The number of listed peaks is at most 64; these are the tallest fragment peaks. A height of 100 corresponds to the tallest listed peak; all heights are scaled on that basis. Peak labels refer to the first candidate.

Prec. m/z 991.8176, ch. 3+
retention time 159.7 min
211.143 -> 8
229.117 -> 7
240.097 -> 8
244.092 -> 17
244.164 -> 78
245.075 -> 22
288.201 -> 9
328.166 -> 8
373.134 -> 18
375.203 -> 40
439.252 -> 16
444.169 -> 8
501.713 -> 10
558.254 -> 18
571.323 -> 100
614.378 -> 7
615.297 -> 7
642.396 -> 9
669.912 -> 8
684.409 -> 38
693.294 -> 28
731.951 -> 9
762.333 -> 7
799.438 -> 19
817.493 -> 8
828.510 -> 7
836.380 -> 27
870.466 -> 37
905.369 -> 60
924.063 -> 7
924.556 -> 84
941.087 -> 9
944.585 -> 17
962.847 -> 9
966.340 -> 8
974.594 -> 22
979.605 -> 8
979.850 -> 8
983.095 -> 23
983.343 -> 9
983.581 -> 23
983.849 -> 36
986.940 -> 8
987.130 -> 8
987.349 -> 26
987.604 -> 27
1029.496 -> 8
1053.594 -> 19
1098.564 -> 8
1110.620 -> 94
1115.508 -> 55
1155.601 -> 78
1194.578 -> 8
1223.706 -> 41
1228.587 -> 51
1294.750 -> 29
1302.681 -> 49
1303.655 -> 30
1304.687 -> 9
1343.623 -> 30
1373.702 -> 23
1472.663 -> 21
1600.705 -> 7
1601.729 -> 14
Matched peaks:
571.323 → y5
1155.601 → y11
244.164 → y2
905.369 → b10
1115.508 → b12
1228.587 → b13
1302.681 → y12
375.203 → y3
684.409 → y6
870.466 → y8
1343.623 → b14
693.294 → b8
836.380 → b17++
1373.702 → y13
245.075 → int(DE)
1472.663 → b15
799.438 → y7
558.254 → b12++
373.134 → int(DEQ)
244.092 → b3
439.252 → int(DPLL)
501.713 → b11++
328.166 → int(PVM)
986.940 → b20-H2O++
1098.564 → y10
444.169 → int(DEQA)
211.143 → int(PL)
229.117 → int(LD)
1600.705 → b16
Interpretation: N(deam)GAAGPHSPDPLLDEQAFGDLADLPVMPK
Match confidence: 0.95
Mods: deamidation on N1
Molecular formula: C131H201N33O44S
Mass error: +2.8 ppm
Backbone bonds with an ion: 18 of 28
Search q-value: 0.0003
From protein: CDC42 effector protein 4 (CDC42EP4, F7F354)
Residues: 167-195
Neutral mass: 2972.431 Da
Order taken from the database: N1-A3, A4-S8, P9-D10, D20-L21, P25-V26, P28-K29

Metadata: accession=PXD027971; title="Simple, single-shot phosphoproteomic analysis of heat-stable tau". Species listed for the study: Macaca mulatta and Rattus norvegicus. Experimental condition: material: dorsolateral prefrontal cortex; time: 15.5 years of age; age group: young; extract: heat-stable fraction, total lysate (unenriched). Digestion of the proteins employed trypsin. Acquisition instrument: Q Exactive.